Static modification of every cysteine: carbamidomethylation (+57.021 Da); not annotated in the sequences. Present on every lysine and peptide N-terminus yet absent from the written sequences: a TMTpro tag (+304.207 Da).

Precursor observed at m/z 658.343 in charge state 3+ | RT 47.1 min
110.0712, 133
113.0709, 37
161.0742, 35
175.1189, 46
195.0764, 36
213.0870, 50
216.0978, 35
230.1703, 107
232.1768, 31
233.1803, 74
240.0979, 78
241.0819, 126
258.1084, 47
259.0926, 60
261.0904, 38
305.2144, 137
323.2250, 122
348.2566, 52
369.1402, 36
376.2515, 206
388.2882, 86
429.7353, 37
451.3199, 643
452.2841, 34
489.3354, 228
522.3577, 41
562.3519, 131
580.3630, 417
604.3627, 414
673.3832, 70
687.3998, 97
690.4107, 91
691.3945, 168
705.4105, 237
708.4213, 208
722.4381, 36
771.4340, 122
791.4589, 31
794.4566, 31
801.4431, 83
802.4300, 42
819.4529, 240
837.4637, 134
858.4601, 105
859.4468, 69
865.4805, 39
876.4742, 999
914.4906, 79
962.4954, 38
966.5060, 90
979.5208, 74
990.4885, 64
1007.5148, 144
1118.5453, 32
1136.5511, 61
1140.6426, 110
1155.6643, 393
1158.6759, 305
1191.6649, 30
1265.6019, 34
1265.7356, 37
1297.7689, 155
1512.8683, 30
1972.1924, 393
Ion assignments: 451.3199 [y1 +K] | 580.3630 [y2 +E] | 708.4213 [y3 +Q] | 837.4637 [y4 +E] | 966.5060 [y5 +E] | 376.2515 [b1 +A] | 489.3354 [b2 +I] | 604.3627 [b3 +D] | 705.4105 [b4 +T] | 819.4529 [b5 +N] | 876.4742 [b6 +G] | 1007.5148 [b7 +M] | 1136.5511 [b8 +E] | 1265.6019 [b9 +E] | 562.3519 [y2-H2O] | 690.4107 [y3-H2O] | 691.3945 [y3-NH3] | 687.3998 [b4-H2O] | 801.4431 [b5-H2O] | 802.4300 [b5-NH3] | 858.4601 [b6-H2O] | 859.4468 [b6-NH3] | 990.4885 [b7-NH3] | 1118.5453 [b8-H2O] | 348.2566 [a1] | 791.4589 [a5] | 979.5208 [a7] | 216.0978 [int. TN] | 240.0979 [int. EQ-H2O] | 241.0819 [int. EE-H2O] | 258.1084 [int. EQ] | 259.0926 [int. EE] | 261.0904 [int. ME] | 305.2144 [intact tag]
Top candidate: AIDTNGMEEQEK (confident, 99%)
Chemical formula: C70[13C]14H139N17[15N]4O30S
Calculated monoisotopic mass: 1972.0069 Da
Share of listed intensity explained: 67%
Bond coverage: 11 of 11
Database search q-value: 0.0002
Protein: EFR3 homolog A (Efr3a, A0ABK0LXL3)
Residues: 759-770
Residues the ladder does not order: none

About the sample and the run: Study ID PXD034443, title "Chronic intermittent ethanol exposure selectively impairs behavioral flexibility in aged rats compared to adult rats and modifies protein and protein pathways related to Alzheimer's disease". The sample derives from Rattus norvegicus. enzyme=trypsin. Spectra from Q Exactive HF.